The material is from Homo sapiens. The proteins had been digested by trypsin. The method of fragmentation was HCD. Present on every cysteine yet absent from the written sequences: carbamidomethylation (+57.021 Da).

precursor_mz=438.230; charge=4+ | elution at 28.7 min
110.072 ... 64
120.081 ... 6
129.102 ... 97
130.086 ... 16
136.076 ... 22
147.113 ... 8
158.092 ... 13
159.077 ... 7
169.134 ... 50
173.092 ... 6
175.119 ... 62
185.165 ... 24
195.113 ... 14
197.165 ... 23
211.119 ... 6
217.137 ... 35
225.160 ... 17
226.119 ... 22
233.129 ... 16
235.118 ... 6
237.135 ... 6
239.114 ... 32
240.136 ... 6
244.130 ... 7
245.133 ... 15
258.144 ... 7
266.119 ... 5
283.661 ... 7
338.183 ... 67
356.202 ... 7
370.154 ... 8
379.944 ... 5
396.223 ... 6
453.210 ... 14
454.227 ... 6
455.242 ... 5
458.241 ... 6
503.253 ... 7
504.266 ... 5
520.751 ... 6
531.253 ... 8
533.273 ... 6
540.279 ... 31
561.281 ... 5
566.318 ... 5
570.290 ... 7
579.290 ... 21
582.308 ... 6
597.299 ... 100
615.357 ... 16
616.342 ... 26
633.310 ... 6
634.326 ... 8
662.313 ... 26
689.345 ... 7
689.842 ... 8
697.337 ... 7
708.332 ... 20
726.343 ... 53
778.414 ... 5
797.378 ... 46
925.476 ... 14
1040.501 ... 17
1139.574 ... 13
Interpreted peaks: 175.119 -> y1 +R, 338.183 -> y2 +Y, 540.279 -> y4 +TT, 597.299 -> y5 +G, 726.343 -> y6 +E, 797.378 -> y7 +A, 925.476 -> y8 +K, 1040.501 -> y9 +D, 520.751 -> y9^2+, 1139.574 -> y10 +V, 570.290 -> y10^2+, 689.345 -> y12^2+ +TH, 158.092 -> y1-NH3, 579.290 -> y5-H2O, 708.332 -> y6-H2O, 561.281 -> y10-H2O^2+, 225.160 -> b2-NH3, 356.202 -> b3-NH3, 504.266 -> b9-NH3^2+, 159.077 -> int GT, 211.119 -> int TH-CO, 217.137 -> int LM-CO, 237.135 -> int HV, 239.114 -> int TH, 244.130 -> int DK, 245.133 -> int LM, 370.154 -> int MTH, 453.210 -> int THVD, 110.072 -> immonium H, 136.076 -> immonium Y, 689.842 -> y12^2+ isotope
Assignment: KLMTHVDKAEGTTYR
ID confidence: 99%
Lower-ranked matches: none close
Share of listed intensity explained: 61%
Backbone bonds with an ion: 10 of 14
Protein: AP-3 complex subunit delta-1 (AP3D1, O14617)
Location: 379-393
Species: Homo sapiens
Order not fixed by the main ion series: K1-M3, T4-H5